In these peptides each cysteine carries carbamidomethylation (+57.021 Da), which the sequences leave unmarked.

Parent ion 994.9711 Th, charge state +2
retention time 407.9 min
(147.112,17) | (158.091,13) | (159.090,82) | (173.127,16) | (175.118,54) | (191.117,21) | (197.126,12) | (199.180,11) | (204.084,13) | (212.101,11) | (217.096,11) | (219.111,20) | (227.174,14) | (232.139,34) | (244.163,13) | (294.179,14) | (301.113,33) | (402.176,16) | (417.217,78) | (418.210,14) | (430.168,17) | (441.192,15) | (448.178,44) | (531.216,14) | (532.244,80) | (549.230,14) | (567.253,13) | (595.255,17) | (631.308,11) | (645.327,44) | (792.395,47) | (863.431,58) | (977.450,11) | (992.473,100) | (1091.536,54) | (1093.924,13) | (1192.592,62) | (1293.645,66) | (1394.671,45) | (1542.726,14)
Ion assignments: 175.12 (y1) | 232.14 (y2) | 417.22 (y4) | 532.24 (y5) | 645.33 (y6) | 792.40 (y7) | 863.43 (y8) | 992.47 (y9) | 1091.54 (y10) | 1192.59 (y11) | 1293.65 (y12) | 1394.67 (y13) | 219.11 (b2) | 448.18 (b5) | 158.09 (y1-NH3) | 430.17 (b5-H2O) | 191.12 (a2) | 301.11 (int(DAN))
Possible sequences:
1) FAGGDFTTTVEAFIDANGR, 99%
Modified residues: none
Molecular formula: C88H129N23O30
Precursor error: +0.0 ppm
Neutral mass: 1987.928 Da

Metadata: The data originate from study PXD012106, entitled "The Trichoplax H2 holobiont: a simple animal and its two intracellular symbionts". Source organism: Trichoplax sp. H2. The proteins were cleaved with trypsin. The instrument in this experiment was Q Exactive; ions were fragmented by HCD.